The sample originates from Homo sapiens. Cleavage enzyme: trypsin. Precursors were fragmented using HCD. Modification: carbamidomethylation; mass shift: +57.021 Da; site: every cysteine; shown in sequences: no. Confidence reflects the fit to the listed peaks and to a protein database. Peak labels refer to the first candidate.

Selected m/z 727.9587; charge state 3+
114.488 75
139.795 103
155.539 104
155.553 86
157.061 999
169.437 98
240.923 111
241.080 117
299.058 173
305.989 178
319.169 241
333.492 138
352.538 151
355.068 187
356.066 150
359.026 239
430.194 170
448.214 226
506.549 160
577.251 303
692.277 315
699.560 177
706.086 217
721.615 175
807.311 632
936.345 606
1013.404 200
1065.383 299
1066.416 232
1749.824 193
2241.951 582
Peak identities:
y7: 807.311
y8: 936.345
y6: 692.277
y5: 577.251
y9: 1065.383
y3: 319.169
y4: 448.214
y4-H2O: 430.194
Ranking:
1. [Acetyl]-DIKEESDEEEEDDEESGR - high
Modified residues: acetylation on the N-terminus | Precursor mass error: +8.7 ppm | Bonds covered: 7 of 17 | Source protein: RNA-binding protein 33 (RBM33, Q96EV2) | Organism: Homo sapiens | Stretches of unproven order: D1-E9, S16-R18